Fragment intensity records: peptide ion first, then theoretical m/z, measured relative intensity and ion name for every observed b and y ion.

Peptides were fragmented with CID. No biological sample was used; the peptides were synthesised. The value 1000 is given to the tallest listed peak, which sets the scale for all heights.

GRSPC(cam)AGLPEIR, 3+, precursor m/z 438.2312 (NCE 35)
```
peak 175.119 7 <y(1)>
peak 209.126 1 <y(3)^2>
peak 214.130 6 <b(2)>
peak 257.653 231 <y(4)^2>
peak 279.626 13 <b(5)^2>
peak 288.203 15 <y(2)>
peak 301.162 4 <b(3)>
peak 314.195 17 <y(5)^2>
peak 315.145 70 <b(6)^2>
peak 342.706 21 <y(6)^2>
peak 343.656 33 <b(7)^2>
peak 378.224 15 <y(7)^2>
peak 398.215 4 <b(4)>
peak 400.198 1000 <b(8)^2>
peak 417.246 19 <y(3)>
peak 448.724 8 <b(9)^2>
peak 458.239 1 <y(8)^2>
peak 506.766 5 <y(9)^2>
peak 513.245 8 <b(10)^2>
peak 514.298 641 <y(4)>
peak 550.282 7 <y(10)^2>
peak 558.245 9 <b(5)>
peak 569.787 4 <b(11)^2>
peak 627.382 18 <y(5)>
peak 628.332 10 <y(11)^2>
peak 629.282 24 <b(6)>
peak 684.404 32 <y(6)>
peak 686.304 15 <b(7)>
peak 755.441 7 <y(7)>
peak 799.388 74 <b(8)>
peak 896.441 1 <b(9)>
```

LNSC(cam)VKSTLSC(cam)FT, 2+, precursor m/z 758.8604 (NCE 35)
```
peak 228.134 48 <b(2)>
peak 267.134 161 <y(2)>
peak 315.166 52 <b(3)>
peak 351.684 10 <b(6)^2>
peak 395.200 137 <b(7)^2>
peak 427.165 228 <y(3)>
peak 445.724 8 <b(8)^2>
peak 472.231 16 <y(8)^2>
peak 475.197 63 <b(4)>
peak 502.266 14 <b(9)^2>
peak 514.197 318 <y(4)>
peak 521.766 13 <y(9)^2>
peak 574.265 323 <b(5)>
peak 601.781 43 <y(10)^2>
peak 625.797 214 <b(11)^2>
peak 627.281 230 <y(5)>
peak 645.297 317 <y(11)^2>
peak 699.331 858 <b(12)^2>
peak 702.318 276 <y(12)^2>
peak 702.360 276 <b(6)>
peak 728.328 183 <y(6)>
peak 789.392 107 <b(7)>
peak 815.360 154 <y(7)>
peak 890.440 256 <b(8)>
peak 943.455 500 <y(8)>
peak 1003.524 1000 <b(9)>
peak 1042.524 148 <y(9)>
peak 1090.556 451 <b(10)>
peak 1202.554 90 <y(10)>
peak 1250.587 426 <b(11)>
peak 1289.586 233 <y(11)>
peak 1397.655 14 <b(12)>
peak 1403.629 4 <y(12)>
```

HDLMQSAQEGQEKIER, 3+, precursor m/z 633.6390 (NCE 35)
```
peak 209.126 5 <y(3)^2>
peak 249.112 48 <b(4)^2>
peak 253.093 201 <b(2)>
peak 273.174 41 <y(4)^2>
peak 304.162 96 <y(2)>
peak 313.142 69 <b(5)^2>
peak 356.658 88 <b(6)^2>
peak 366.177 81 <b(3)>
peak 392.176 29 <b(7)^2>
peak 401.725 78 <y(6)^2>
peak 417.246 156 <y(3)>
peak 430.235 236 <y(7)^2>
peak 456.206 113 <b(8)^2>
peak 494.757 74 <y(8)^2>
peak 497.218 194 <b(4)>
peak 520.727 191 <b(9)^2>
peak 545.341 229 <y(4)>
peak 549.238 228 <b(10)^2>
peak 594.304 299 <y(10)^2>
peak 613.267 341 <b(11)^2>
peak 625.276 1000 <b(5)>
peak 637.820 37 <y(11)^2>
peak 674.383 175 <y(5)>
peak 677.788 125 <b(12)^2>
peak 701.850 126 <y(12)^2>
peak 712.308 129 <b(6)>
peak 767.370 465 <y(13)^2>
peak 783.345 282 <b(7)>
peak 798.378 211 <b(14)^2>
peak 802.442 125 <y(6)>
peak 823.912 536 <y(14)^2>
peak 859.463 326 <y(7)>
peak 862.899 203 <b(15)^2>
peak 881.425 829 <y(15)^2>
peak 911.404 119 <b(8)>
peak 988.506 157 <y(8)>
peak 1040.447 95 <b(9)>
peak 1097.468 31 <b(10)>
peak 1116.564 32 <y(9)>
peak 1187.601 10 <y(10)>
peak 1225.527 14 <b(11)>
peak 1274.634 29 <y(11)>
peak 1354.569 32 <b(12)>
peak 1402.692 4 <y(12)>
```

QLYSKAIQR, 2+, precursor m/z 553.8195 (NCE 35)
```
peak 175.119 109 <y(1)>
peak 242.150 128 <b(2)>
peak 244.153 3 <y(4)^2>
peak 303.178 181 <y(2)>
peak 308.200 48 <y(5)^2>
peak 346.192 2 <b(6)^2>
peak 351.716 143 <y(6)^2>
peak 405.213 172 <b(3)>
peak 416.262 338 <y(3)>
peak 433.248 502 <y(7)^2>
peak 466.764 10 <b(8)^2>
peak 487.299 855 <y(4)>
peak 489.790 179 <y(8)^2>
peak 492.245 38 <b(4)>
peak 615.394 286 <y(5)>
peak 620.340 39 <b(5)>
peak 691.377 41 <b(6)>
peak 702.426 600 <y(6)>
peak 804.461 40 <b(7)>
peak 865.489 1000 <y(7)>
peak 932.520 50 <b(8)>
peak 978.573 15 <y(8)>
```

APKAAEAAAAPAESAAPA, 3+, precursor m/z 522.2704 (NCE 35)
```
peak 169.097 4 <b(2)>
peak 187.108 148 <y(2)>
peak 220.137 1 <b(5)^2>
peak 258.145 11 <y(3)>
peak 297.192 6 <b(3)>
peak 320.177 6 <b(7)^2>
peak 329.182 3 <y(4)>
peak 355.695 19 <b(8)^2>
peak 368.229 7 <b(4)>
peak 391.214 87 <b(9)^2>
peak 416.214 7 <y(5)>
peak 426.732 197 <b(10)^2>
peak 439.266 26 <b(5)>
peak 475.259 20 <b(11)^2>
peak 510.777 56 <b(12)^2>
peak 545.257 9 <y(6)>
peak 568.309 17 <b(6)>
peak 575.299 18 <b(13)^2>
peak 616.294 18 <y(7)>
peak 618.815 54 <b(14)^2>
peak 639.346 28 <b(7)>
peak 654.333 182 <b(15)^2>
peak 689.852 1000 <b(16)^2>
peak 710.383 47 <b(8)>
peak 713.346 176 <y(8)>
peak 738.378 40 <b(17)^2>
peak 747.383 7 <y(17)^2>
peak 781.420 55 <b(9)>
peak 784.384 26 <y(9)>
peak 852.457 42 <b(10)>
peak 855.421 8 <y(10)>
peak 926.458 1 <y(11)>
peak 949.510 1 <b(11)>
peak 997.495 1 <y(12)>
peak 1020.547 1 <b(12)>
peak 1197.575 1 <y(14)>
```

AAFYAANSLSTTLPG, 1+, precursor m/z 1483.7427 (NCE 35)
```
peak 453.213 1 <b(4)>
peak 488.271 1 <y(5)>
peak 524.250 7 <b(5)>
peak 575.304 6 <y(6)>
peak 595.287 3 <b(6)>
peak 709.330 16 <b(7)>
peak 796.362 15 <b(8)>
peak 889.463 5 <y(9)>
peak 909.446 51 <b(9)>
peak 960.500 9 <y(10)>
peak 996.479 44 <b(10)>
peak 1031.537 3 <y(11)>
peak 1097.526 55 <b(11)>
peak 1194.600 8 <y(12)>
peak 1198.574 123 <b(12)>
peak 1311.658 1000 <b(13)>
peak 1341.668 3 <y(13)>
peak 1408.711 19 <b(14)>
peak 1412.706 3 <y(14)>
```

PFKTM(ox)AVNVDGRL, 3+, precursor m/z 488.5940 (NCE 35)
```
peak 173.116 3 <y(3)^2>
peak 187.115 3 <b(3)^2>
peak 230.629 3 <y(4)^2>
peak 245.128 51 <b(2)>
peak 280.164 20 <y(5)^2>
peak 288.203 64 <y(2)>
peak 311.157 10 <b(5)^2>
peak 337.185 55 <y(6)^2>
peak 345.224 371 <y(3)>
peak 346.675 127 <b(6)^2>
peak 373.223 81 <b(3)>
peak 396.210 515 <b(7)^2>
peak 422.238 97 <y(8)^2>
peak 453.231 222 <b(8)^2>
peak 460.251 712 <y(4)>
peak 474.271 17 <b(4)>
peak 495.755 2 <y(9)^2>
peak 502.765 104 <b(9)^2>
peak 546.279 27 <y(10)^2>
peak 559.320 399 <y(5)>
peak 560.279 433 <b(10)^2>
peak 588.790 3 <b(11)^2>
peak 610.327 172 <y(11)^2>
peak 621.307 38 <b(5)>
peak 666.840 19 <b(12)^2>
peak 673.363 1000 <y(6)>
peak 683.861 360 <y(12)^2>
peak 692.344 70 <b(6)>
peak 772.431 49 <y(7)>
peak 791.412 113 <b(7)>
peak 843.468 13 <y(8)>
peak 905.455 30 <b(8)>
peak 990.504 1 <y(9)>
peak 1004.523 1 <b(9)>
peak 1091.551 4 <y(10)>
```

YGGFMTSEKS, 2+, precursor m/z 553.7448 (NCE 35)
```
peak 221.092 273 <b(2)>
peak 234.145 170 <y(2)>
peak 276.137 1 <y(5)^2>
peak 278.114 224 <b(3)>
peak 341.657 6 <y(6)^2>
peak 363.187 76 <y(3)>
peak 415.192 10 <y(7)^2>
peak 425.182 239 <b(4)>
peak 443.702 25 <y(8)^2>
peak 450.219 388 <y(4)>
peak 472.213 24 <y(9)^2>
peak 501.223 193 <b(9)^2>
peak 657.270 212 <b(6)>
peak 682.308 1000 <y(6)>
peak 744.302 41 <b(7)>
peak 829.376 228 <y(7)>
peak 873.345 351 <b(8)>
peak 886.398 780 <y(8)>
peak 943.419 466 <y(9)>
peak 1001.440 122 <b(9)>
```

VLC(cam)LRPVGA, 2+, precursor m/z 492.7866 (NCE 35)
```
peak 147.076 14 <y(2)>
peak 213.160 248 <b(2)>
peak 246.145 23 <y(3)>
peak 250.153 1 <y(5)^2>
peak 306.695 1 <y(6)^2>
peak 321.691 4 <b(5)^2>
peak 343.198 210 <y(4)>
peak 370.218 40 <b(6)^2>
peak 373.190 353 <b(3)>
peak 386.710 599 <y(7)^2>
peak 419.752 132 <b(7)^2>
peak 443.252 208 <y(8)^2>
peak 448.263 600 <b(8)^2>
peak 486.274 11 <b(4)>
peak 499.299 206 <y(5)>
peak 612.383 471 <y(6)>
peak 642.376 314 <b(5)>
peak 739.428 13 <b(6)>
peak 772.413 1000 <y(7)>
peak 838.497 80 <b(7)>
peak 885.497 23 <y(8)>
peak 895.518 54 <b(8)>
```

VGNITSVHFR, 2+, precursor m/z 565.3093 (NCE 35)
```
peak 175.119 19 <y(1)>
peak 271.140 179 <b(3)>
peak 322.187 109 <y(2)>
peak 323.177 23 <y(5)^2>
peak 373.701 50 <y(6)^2>
peak 384.224 82 <b(4)>
peak 404.719 3 <b(8)^2>
peak 430.243 34 <y(7)^2>
peak 459.246 233 <y(3)>
peak 478.253 39 <b(9)^2>
peak 485.272 47 <b(5)>
peak 487.264 174 <y(8)^2>
peak 515.775 289 <y(9)^2>
peak 558.315 168 <y(4)>
peak 572.304 13 <b(6)>
peak 645.347 341 <y(5)>
peak 671.372 25 <b(7)>
peak 746.394 1000 <y(6)>
peak 808.431 94 <b(8)>
peak 859.478 98 <y(7)>
peak 955.500 48 <b(9)>
peak 973.521 21 <y(8)>
peak 1030.543 17 <y(9)>
```

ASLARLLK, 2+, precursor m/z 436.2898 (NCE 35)
```
peak 147.113 215 <y(1)>
peak 159.076 65 <b(2)>
peak 250.153 4 <b(5)^2>
peak 260.197 77 <y(2)>
peak 265.195 11 <y(4)^2>
peak 272.160 54 <b(3)>
peak 300.713 25 <y(5)^2>
peak 306.695 53 <b(6)^2>
peak 343.198 19 <b(4)>
peak 357.255 633 <y(6)^2>
peak 363.237 27 <b(7)^2>
peak 373.281 78 <y(3)>
peak 400.771 662 <y(7)^2>
peak 499.299 118 <b(5)>
peak 529.382 140 <y(4)>
peak 600.419 487 <y(5)>
peak 612.383 247 <b(6)>
peak 713.503 317 <y(6)>
peak 725.467 1000 <b(7)>
peak 800.535 49 <y(7)>
```

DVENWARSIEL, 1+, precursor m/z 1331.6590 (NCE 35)
```
peak 458.188 6 <b(4)>
peak 461.261 1 <y(4)>
peak 617.362 15 <y(5)>
peak 644.267 27 <b(5)>
peak 688.399 20 <y(6)>
peak 715.305 15 <b(6)>
peak 871.406 93 <b(7)>
peak 874.478 42 <y(7)>
peak 958.438 43 <b(8)>
peak 988.521 400 <y(8)>
peak 1071.522 44 <b(9)>
peak 1117.564 27 <y(9)>
peak 1200.564 358 <b(10)>
peak 1216.632 1000 <y(10)>
```

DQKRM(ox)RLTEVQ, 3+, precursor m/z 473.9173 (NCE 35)
```
peak 147.076 40 <y(1)>
peak 244.093 17 <b(2)>
peak 246.145 10 <y(2)>
peak 264.648 1 <b(4)^2>
peak 338.166 2 <b(5)^2>
peak 372.188 13 <b(3)>
peak 416.216 218 <b(6)^2>
peak 446.731 266 <y(7)^2>
peak 472.758 1 <b(7)^2>
peak 476.235 1 <y(4)>
peak 523.282 28 <b(8)^2>
peak 524.782 4 <y(8)^2>
peak 587.803 266 <b(9)^2>
peak 588.830 212 <y(9)^2>
peak 589.319 11 <y(5)>
peak 637.338 1000 <b(10)^2>
peak 652.859 188 <y(10)^2>
peak 675.324 2 <b(5)>
peak 745.420 1 <y(6)>
peak 892.456 1 <y(7)>
```

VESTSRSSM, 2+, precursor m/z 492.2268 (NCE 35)
```
peak 150.058 26 <y(1)>
peak 229.118 409 <b(2)>
peak 237.090 34 <y(2)>
peak 284.131 3 <y(5)^2>
peak 316.150 59 <b(3)>
peak 324.122 21 <y(3)>
peak 330.669 5 <b(6)^2>
peak 334.655 4 <y(6)^2>
peak 374.185 10 <b(7)^2>
peak 378.171 38 <y(7)^2>
peak 417.198 97 <b(4)>
peak 417.701 97 <b(8)^2>
peak 442.693 73 <y(8)^2>
peak 480.223 53 <y(4)>
peak 504.230 5 <b(5)>
peak 567.255 288 <y(5)>
peak 660.331 48 <b(6)>
peak 668.303 117 <y(6)>
peak 747.363 33 <b(7)>
peak 755.335 1000 <y(7)>
peak 834.395 87 <b(8)>
peak 884.378 42 <y(8)>
```